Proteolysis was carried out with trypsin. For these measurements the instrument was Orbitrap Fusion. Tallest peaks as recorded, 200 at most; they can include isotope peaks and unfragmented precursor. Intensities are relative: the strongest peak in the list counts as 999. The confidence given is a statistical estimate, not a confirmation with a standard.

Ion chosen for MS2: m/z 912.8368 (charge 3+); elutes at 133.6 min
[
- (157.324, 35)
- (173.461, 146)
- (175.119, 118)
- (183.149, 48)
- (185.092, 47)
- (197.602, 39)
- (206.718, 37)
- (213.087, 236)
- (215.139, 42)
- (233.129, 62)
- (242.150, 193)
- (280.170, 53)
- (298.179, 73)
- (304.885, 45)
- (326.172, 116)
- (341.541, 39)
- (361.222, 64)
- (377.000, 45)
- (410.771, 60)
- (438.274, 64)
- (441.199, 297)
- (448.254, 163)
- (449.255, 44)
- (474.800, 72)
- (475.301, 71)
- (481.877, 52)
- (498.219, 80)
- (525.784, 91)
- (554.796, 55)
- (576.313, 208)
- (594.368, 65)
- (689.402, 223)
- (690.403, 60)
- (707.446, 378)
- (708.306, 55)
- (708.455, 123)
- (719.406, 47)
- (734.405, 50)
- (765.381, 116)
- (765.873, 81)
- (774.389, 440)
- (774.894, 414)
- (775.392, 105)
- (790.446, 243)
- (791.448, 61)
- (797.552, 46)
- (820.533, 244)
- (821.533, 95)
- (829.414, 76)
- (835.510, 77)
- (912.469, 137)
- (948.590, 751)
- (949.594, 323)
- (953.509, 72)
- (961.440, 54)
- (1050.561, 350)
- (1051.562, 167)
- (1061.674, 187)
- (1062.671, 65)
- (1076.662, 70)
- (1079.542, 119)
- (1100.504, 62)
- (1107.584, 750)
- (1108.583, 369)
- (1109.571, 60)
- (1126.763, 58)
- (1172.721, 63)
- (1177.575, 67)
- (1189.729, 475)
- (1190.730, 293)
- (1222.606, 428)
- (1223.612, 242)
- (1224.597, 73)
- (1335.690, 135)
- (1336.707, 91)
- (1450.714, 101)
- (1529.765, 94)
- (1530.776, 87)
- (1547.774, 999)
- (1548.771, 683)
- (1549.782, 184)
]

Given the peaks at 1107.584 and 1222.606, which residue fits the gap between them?
The residue matching the gap of 115.022 is aspartate (D), residue mass 115.027.

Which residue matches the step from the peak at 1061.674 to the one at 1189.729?
Measured gap 128.055 versus residue mass 128.059: a match to glutamine (Q).

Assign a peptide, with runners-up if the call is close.
LPGLGLGVLQLQPDLDGPYTLQSSVR (99%)

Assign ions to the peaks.
1547.77 [y14] | 948.59 [b10] | 1107.58 [y10] | 1548.77 [y14 iso1] | 1189.73 [b12] | 774.39 [y14^2] | 1222.61 [y11] | 774.89 [y14^2 iso1] | 707.45 [b8] | 1108.58 [y10 iso1] | 1050.56 [y9] | 949.59 [b10 iso1] | 441.20 [PDLD internal] | 1190.73 [b12 iso1] | 820.53 [b9] | 790.45 [y7] | 1223.61 [y11 iso1] | 213.09 [PD internal] | 689.40 [y6] | 576.31 [y5] | 242.15 [LQ internal] | 1061.67 [b11] | 1549.78 [y14 iso2] | 1051.56 [y9 iso1] | 448.25 [y4] | 1335.69 [y12] | 708.46 [b8 iso1] | 175.12 [y1] | 765.38 [y14-H2O^2] | 326.17 [PDL internal] | 775.39 [y14^2 iso2] | 1450.71 [y13] | 821.53 [b9 iso1] | 1529.77 [y14-H2O] | 525.78 [y9^2] | 1336.71 [y12 iso1] | 1530.78 [y14-H2O iso1] | 765.87 [y14-NH3^2] | 498.22 [PDLDG internal] | 829.41 [y15-H2O^2] | 1224.60 [y11 iso2] | 953.51 [y8] | 1062.67 [b11 iso1] | 438.27 [b5] | 361.22 [y3] | 1172.72 [b12-NH3] | 791.45 [y7 iso1] | 690.40 [y6 iso1] | 1109.57 [y10 iso2] | 183.15 [a2] | 185.09 [PD-CO internal] | 449.26 [y4 iso1] | 215.14 [TL internal]

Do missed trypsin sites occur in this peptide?
It has none.

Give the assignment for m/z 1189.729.
You are looking at b12 at m/z 1189.729, which corresponds to the first 12 residues (LPGLGLGVLQLQ), charge 1+.

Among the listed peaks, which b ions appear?
b5, b8, b9, b10, b11 and b12.